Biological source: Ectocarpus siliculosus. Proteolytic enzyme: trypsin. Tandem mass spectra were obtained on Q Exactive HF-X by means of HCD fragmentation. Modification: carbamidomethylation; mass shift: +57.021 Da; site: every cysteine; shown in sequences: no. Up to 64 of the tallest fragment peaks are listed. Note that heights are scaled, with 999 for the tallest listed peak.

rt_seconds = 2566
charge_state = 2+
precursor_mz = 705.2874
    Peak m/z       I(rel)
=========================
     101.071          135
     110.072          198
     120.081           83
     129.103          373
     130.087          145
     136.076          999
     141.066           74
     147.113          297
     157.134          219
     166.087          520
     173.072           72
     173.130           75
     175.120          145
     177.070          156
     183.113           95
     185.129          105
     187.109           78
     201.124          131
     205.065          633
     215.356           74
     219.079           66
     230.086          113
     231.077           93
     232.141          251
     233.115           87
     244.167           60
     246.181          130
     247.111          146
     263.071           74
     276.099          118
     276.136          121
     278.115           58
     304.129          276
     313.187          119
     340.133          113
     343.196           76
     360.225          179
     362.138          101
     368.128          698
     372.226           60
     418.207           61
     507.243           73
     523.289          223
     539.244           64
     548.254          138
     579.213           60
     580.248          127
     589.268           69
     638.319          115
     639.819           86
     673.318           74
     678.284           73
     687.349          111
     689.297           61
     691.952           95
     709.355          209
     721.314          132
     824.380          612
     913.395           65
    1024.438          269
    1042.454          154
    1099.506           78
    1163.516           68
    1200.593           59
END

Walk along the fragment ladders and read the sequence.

The precursor ion at m/z 705.2874 carries charge 2+, so its neutral mass is 1408.560 Da.

Reading from the C-terminal end, the y series starts at water plus a proton (19.018):
y1 147.113: +128.095 = K
y2 246.181: +99.068 = V
y3 360.225: +114.044 = N
y4 523.289: +163.064 = Y
y5 638.319: +115.030 = D
y6 709.355: +71.036 = A
y7 824.380: +115.025 = D
y? 1042.454: +218.074 = a gap, perhaps A + M(+15.99), or M + S
Delta (MH+ - last y): 367.11 = an unassigned stretch

We read the b series from the N-terminus, starting from a proton (1.007):
b2 205.065: +204.058 = a gap, perhaps G + M(+15.99)
b3 368.128: +163.063 = Y

So far the sequence reads (204.058 Da)Y(218.074 Da)DADYNVK, with masses in place of the unread parts.

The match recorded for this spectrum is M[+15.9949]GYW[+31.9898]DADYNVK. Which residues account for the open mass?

204.058 Da is M[+15.9949]G, whose residues add up to 204.057.
218.074 Da is W[+31.9898], whose residues add up to 218.069.
The peptide's calculated mass is 1408.561 Da.

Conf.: 90%
Interpreted peaks:
129.103	y1-H2O
130.087	y1-NH3
136.076	Imm-Y
141.066	b2-CH4SO
147.113	y1
177.070	a2
205.065	b2
246.181	y2
278.115	internal YN
304.129	b3-CH4SO
340.133	a3
343.196	y3-NH3
360.225	y3
368.128	b3
523.289	y4
638.319	y5
709.355	y6
824.380	y7
1024.438	y8-H2O
1042.454	y8